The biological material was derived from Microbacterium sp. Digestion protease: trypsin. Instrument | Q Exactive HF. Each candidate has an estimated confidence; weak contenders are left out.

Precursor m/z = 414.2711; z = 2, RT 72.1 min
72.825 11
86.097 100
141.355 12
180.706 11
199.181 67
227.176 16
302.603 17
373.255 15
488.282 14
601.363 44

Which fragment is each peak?
  373.255 y3
  488.282 y4
  601.363 y5
  227.176 b2
  199.181 a2
  86.097 L/I immonium

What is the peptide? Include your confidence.
LLIDVVR - 0.98

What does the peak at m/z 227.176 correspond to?
Identity of m/z 227.176: b2 - the first 2 residues (LL), charge 1+.

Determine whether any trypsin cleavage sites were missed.
None were missed.

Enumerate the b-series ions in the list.
b2.